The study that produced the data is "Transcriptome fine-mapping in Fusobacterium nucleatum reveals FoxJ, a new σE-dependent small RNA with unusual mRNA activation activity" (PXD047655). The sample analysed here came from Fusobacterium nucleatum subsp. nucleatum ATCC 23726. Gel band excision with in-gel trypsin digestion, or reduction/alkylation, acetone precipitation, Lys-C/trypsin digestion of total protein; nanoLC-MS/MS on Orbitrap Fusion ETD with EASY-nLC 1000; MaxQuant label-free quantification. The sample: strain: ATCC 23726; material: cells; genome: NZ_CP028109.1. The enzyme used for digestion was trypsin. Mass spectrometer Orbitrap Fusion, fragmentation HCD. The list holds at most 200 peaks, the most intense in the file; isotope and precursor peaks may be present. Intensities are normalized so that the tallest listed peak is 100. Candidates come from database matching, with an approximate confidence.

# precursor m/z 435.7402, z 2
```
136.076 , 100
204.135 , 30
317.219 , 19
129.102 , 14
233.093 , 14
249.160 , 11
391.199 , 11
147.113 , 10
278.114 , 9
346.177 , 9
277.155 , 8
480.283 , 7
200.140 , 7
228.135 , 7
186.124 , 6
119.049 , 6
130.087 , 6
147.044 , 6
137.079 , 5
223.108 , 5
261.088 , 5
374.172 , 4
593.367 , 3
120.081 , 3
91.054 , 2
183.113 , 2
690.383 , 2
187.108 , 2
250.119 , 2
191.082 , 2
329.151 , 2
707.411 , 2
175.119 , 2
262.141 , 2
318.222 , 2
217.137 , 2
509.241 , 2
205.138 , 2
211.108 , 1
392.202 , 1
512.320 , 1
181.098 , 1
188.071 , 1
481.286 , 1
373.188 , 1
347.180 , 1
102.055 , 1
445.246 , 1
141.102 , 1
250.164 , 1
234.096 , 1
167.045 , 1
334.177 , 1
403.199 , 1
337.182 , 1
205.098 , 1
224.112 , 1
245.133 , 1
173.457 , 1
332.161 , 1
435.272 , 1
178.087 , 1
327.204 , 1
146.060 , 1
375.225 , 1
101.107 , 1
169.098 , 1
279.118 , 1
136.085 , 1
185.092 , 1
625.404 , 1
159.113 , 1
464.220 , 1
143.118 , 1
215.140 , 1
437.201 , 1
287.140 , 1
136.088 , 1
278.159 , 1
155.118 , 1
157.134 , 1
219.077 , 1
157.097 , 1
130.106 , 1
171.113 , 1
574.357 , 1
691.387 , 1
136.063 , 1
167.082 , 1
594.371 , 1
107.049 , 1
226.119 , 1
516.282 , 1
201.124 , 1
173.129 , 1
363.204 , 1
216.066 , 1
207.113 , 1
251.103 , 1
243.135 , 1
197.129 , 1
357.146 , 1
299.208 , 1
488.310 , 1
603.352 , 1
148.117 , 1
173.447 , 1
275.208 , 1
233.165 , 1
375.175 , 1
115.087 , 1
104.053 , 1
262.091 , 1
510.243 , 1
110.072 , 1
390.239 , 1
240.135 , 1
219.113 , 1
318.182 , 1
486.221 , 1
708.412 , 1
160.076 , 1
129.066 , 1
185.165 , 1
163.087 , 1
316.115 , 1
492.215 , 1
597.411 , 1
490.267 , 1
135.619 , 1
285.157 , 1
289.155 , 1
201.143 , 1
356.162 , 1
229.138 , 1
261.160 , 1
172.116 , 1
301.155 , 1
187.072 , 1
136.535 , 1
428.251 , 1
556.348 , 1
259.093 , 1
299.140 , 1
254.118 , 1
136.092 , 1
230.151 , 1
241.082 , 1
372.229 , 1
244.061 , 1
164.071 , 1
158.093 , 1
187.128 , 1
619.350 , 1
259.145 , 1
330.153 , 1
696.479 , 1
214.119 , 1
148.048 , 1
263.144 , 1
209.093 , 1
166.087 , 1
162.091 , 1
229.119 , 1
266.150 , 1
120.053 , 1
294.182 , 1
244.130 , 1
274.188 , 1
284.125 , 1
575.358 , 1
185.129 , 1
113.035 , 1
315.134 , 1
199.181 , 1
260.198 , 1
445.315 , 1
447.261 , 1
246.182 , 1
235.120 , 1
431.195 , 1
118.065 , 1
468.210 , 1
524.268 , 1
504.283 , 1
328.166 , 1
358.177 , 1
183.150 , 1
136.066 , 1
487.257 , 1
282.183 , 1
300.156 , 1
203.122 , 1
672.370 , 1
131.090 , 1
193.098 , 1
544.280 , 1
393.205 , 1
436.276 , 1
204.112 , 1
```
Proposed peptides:
- YNLYLGK: almost certain
PTMs: none; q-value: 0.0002; From protein: Alpha-2-macroglobulin family protein (HMPREF0397_0223, D5RAI8); Stretches of unproven order: none
Annotation: 101.107 imm K, 129.102 y(1)-H2O, 130.087 y(1)-NH3, 130.106 y(1)-H2O 13C, 131.090 y(1)-NH3 13C, 136.076 imm Y, 143.118 int(LG-CO), 147.113 y(1), 148.117 y(1) 13C, 171.113 int(LG), 186.124 y(2)-H2O, 187.108 y(2)-NH3, 187.128 y(2)-H2O 13C, 200.140 int(NL-CO), 201.143 int(NL-CO) 13C, 204.135 y(2), 205.138 y(2) 13C, 228.135 int(NL), 229.138 int(NL) 13C, 249.160 int(LY-CO), 250.119 a(2), 250.164 int(LY-CO) 13C, 261.088 b(2)-NH3, 262.091 b(2)-NH3 13C, 277.155 int(LY), 278.114 b(2), 278.159 int(LY) 13C, 279.118 b(2) 13C, 299.208 y(3)-H2O, 317.219 y(3), 318.222 y(3) 13C, 334.177 int(YLG), 363.204 a(3), 373.188 b(3)-H2O, 374.172 b(3)-NH3, 375.175 b(3)-NH3 13C, 390.239 int(LYL), 391.199 b(3), 392.202 b(3) 13C, 393.205 b(3) 13C2, 447.261 int(LYLG), 480.283 y(4), 481.286 y(4) 13C, 504.283 int(NLYL), 593.367 y(5), 594.371 y(5) 13C, 690.383 y(6)-NH3, 691.387 y(6)-NH3 13C, 707.411 y(6), 708.412 y(6) 13C